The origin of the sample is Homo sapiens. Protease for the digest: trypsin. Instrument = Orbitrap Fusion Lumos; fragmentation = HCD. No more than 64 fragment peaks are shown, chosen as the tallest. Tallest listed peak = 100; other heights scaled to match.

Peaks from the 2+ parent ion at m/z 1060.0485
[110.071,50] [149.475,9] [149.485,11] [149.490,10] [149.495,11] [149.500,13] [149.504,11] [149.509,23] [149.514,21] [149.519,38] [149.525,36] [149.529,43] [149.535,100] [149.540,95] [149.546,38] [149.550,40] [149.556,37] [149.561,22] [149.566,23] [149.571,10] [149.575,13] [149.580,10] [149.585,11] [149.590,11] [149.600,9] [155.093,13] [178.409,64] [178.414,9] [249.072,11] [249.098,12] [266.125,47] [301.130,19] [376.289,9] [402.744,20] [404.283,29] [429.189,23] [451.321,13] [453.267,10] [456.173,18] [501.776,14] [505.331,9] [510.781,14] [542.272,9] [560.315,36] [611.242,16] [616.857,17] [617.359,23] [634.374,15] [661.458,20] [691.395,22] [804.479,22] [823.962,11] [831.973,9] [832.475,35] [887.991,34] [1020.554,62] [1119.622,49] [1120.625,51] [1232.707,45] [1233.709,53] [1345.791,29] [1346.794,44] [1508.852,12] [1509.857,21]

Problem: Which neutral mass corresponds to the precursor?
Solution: Neutral mass: 2118.082 Da; formula: (m/z − 1.00728) × 2.

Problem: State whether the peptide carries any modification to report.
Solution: Yes: a TMTpro tag on the N-terminus.

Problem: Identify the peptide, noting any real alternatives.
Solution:
1. [TMTpro]-VTEGLTDVILYHQPDD 0.99

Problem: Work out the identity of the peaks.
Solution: 249.072 y(2); 611.242 y(5); 404.283 b(1); 505.331 b(2); 634.374 b(3); 691.395 b(4); 804.479 b(5); 1020.554 b(7); 1119.622 b(8); 1232.707 b(9); 1345.791 b(10); 1508.852 b(11); 456.173 y(4)-H2O; 376.289 a(1); 429.189 int YHQ; 542.272 int LYHQ; 110.071 immonium H; 1120.625 b(8) iso1; 1233.709 b(9) iso1; 1346.794 b(10) iso1; 1509.857 b(11) iso1

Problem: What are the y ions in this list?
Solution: y2 and y5.

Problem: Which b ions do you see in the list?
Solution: b1, b2, b3, b4, b5, b7, b8, b9, b10 and b11.